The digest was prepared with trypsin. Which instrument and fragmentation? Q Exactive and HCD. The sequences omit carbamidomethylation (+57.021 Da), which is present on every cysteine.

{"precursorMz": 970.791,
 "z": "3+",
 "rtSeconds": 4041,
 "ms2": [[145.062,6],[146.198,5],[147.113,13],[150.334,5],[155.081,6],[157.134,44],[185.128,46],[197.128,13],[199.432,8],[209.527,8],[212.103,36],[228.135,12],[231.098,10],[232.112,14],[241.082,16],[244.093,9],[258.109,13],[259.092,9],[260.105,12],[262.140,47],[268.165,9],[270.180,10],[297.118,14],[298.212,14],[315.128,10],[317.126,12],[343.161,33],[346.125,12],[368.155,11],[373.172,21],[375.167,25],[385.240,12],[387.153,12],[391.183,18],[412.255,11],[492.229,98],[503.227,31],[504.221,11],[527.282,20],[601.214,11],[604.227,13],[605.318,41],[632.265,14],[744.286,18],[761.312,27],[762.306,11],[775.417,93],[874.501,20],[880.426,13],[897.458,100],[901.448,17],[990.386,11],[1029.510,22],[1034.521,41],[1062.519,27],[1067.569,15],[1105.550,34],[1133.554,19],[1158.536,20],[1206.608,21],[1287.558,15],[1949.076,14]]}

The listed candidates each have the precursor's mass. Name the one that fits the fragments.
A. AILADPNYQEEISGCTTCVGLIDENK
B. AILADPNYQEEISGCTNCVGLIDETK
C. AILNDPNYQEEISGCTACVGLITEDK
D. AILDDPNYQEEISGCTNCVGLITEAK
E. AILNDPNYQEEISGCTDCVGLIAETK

Choice C (AILNDPNYQEEISGCTACVGLITEDK).

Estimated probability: 0.99
Identified fragments: 147.113 (y1), 262.140 (y2), 391.183 (y3), 492.229 (y4), 605.318 (y5), 775.417 (y7), 874.501 (y8), 1034.521 (y9), 1105.550 (y10), 1206.608 (y11), 185.128 (b2), 298.212 (b3), 412.255 (b4), 527.282 (b5), 901.448 (b8), 1029.510 (b9), 1158.536 (b10), 373.172 (y3-H2O), 157.134 (a2), 145.062 (int. SG), 212.103 (int. PN), 228.135 (int. LN), 231.098 (int. TE), 232.112 (int. CV-CO), 241.082 (int. EE-H2O), 258.109 (int. QE), 259.092 (int. EE), 260.105 (int. CV), 270.180 (int. VGL), 317.126 (int. CVG), 343.161 (int. LND), 346.125 (int. TED), 375.167 (int. PNY), 387.153 (int. QEE), 503.227 (int. PNYQ), 632.265 (int. PNYQE), 761.312 (int. PNYQEE)